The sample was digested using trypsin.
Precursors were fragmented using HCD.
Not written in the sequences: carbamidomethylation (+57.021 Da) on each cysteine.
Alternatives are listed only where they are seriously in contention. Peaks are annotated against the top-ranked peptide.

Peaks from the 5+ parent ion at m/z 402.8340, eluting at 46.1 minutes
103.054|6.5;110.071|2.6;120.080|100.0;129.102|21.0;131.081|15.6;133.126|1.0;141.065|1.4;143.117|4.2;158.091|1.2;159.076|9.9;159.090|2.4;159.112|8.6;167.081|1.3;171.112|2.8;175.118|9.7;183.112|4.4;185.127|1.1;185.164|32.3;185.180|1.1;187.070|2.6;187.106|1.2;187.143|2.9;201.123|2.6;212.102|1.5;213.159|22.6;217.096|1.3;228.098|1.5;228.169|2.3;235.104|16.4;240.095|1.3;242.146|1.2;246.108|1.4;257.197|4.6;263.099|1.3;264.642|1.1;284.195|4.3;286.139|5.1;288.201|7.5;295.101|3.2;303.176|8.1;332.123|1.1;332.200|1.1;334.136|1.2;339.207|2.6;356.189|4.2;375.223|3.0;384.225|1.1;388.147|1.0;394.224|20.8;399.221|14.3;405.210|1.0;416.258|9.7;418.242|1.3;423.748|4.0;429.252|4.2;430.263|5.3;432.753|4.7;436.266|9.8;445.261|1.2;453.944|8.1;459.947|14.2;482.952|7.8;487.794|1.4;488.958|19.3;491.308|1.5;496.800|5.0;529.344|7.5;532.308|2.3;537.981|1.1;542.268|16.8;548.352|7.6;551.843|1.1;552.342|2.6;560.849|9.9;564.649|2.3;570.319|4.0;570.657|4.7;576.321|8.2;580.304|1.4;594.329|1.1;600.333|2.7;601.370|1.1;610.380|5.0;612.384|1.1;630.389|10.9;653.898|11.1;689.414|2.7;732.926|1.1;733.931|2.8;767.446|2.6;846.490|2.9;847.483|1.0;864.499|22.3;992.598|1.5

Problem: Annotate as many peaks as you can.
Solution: {"175.118": "y1", "303.176": "y2", "416.258": "y3", "529.344": "y4", "630.389": "y5", "767.446": "y6", "384.225": "y6++", "864.499": "y7", "432.753": "y7++", "992.598": "y8", "496.800": "y8++", "560.849": "y9++", "610.380": "y10++", "653.898": "y11++", "436.266": "y11+++", "689.414": "y12++", "459.947": "y12+++", "732.926": "y13++", "488.958": "y13+++", "537.981": "y14+++", "576.321": "y15+++", "213.159": "b2", "284.195": "b3", "399.221": "b4", "158.091": "y1-NH3", "612.384": "y5-H2O", "375.223": "y6-H2O++", "846.490": "y7-H2O", "847.483": "y7-NH3", "423.748": "y7-H2O++", "487.794": "y8-H2O++", "551.843": "y9-H2O++", "552.342": "y9-NH3++", "601.370": "y10-H2O++", "185.164": "a2", "131.081": "internal SA-CO", "141.065": "internal SA-H2O", "143.117": "internal VA-CO", "159.076": "internal SA", "159.112": "internal SV-CO", "171.112": "internal VA", "187.070": "internal AD", "187.106": "internal SV", "217.096": "internal FS-H2O", "228.098": "internal SAS-H2O", "228.169": "internal VK", "235.104": "internal FS", "242.146": "internal LQ", "246.108": "internal SAS", "257.197": "internal KK", "263.099": "internal DF", "286.139": "internal VAD", "334.136": "internal ADF", "491.308": "internal KKPH", "110.071": "imm H", "120.080": "imm F"}

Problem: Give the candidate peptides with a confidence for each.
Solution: IVADFSASVKKPHTLLQR (0.99)

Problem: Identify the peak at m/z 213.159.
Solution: The peak at m/z 213.159 is the ion b2, which here means the first 2 residues (IV), charge 1+.

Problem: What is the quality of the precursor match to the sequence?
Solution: Computed m/z 402.8357, giving -4.3 ppm error.

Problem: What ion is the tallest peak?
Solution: The ion imm F gives the peak at m/z 120.080; it corresponds to the immonium ion of phenylalanine.